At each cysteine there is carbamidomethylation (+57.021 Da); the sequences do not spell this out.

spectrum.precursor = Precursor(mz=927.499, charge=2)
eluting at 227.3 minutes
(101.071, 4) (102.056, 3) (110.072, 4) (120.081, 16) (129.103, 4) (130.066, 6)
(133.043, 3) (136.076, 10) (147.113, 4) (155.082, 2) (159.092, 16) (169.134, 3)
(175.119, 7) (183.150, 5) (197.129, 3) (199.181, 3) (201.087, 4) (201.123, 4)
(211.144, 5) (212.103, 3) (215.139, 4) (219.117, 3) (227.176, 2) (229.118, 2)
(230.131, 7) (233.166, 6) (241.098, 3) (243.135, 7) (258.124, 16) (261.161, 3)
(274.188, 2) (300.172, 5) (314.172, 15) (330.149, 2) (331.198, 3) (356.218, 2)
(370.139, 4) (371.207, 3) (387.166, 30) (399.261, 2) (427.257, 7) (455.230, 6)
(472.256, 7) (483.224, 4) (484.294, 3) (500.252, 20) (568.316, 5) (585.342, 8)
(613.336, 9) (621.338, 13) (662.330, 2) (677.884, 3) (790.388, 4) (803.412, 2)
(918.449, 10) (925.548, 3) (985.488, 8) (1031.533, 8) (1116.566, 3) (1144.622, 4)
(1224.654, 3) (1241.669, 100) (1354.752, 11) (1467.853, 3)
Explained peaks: 175.119 (y1 +R); 274.188 (y2 +V); 662.330 (y5 +CQ[Deamidated]V); 790.388 (y6 +Q); 918.449 (y7 +Q); 1031.533 (y8 +L); 1144.622 (y9 +L); 1241.669 (y10 +P); 621.338 (y10++); 1354.752 (y11 +L); 677.884 (y11++); 258.124 (b2 +WA); 387.166 (b3 +E); 500.252 (b4 +L); 613.336 (b5 +L); 1224.654 (y10-NH3); 230.131 (a2); 472.256 (a4); 585.342 (a5); 183.150 (int LP-CO); 199.181 (int LL-CO); 201.087 (int AE); 201.123 (int Q[Deamidated]V-CO); 211.144 (int LP); 215.139 (int EL-CO); 227.176 (int LL); 229.118 (int Q[Deamidated]V); 243.135 (int EL); 314.172 (int AEL); 356.218 (int ELL); 427.257 (int AELL); 101.071 (Imm-Q); 102.056 (Imm-E); 133.043 (Imm-C(cam)); 159.092 (Imm-W)
ID: WAELLPLLQQCQ[Deamidated]VVR (0.90); WAELLPLLQQ[Deamidated]CQVVR (0.10)
These differ only in where the modification sits.
Modifications: deamidation on Q12 | Molecular formula: C84H136N22O23S | Calculated monoisotopic mass: 1852.9869 Da | Bond coverage: 11 of 14 | From protein: Ribonuclease inhibitor (RNH1, P13489) | Protein's organism: Homo sapiens | Residues whose order the peaks leave open: W1-A2, C11-V13

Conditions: Sample from Homo sapiens. Conditions of this sample: material: cells; extract: HLA class I bound peptides (immunoprecipitation); fraction: SCX fraction 2. Peptides were fragmented with HCD.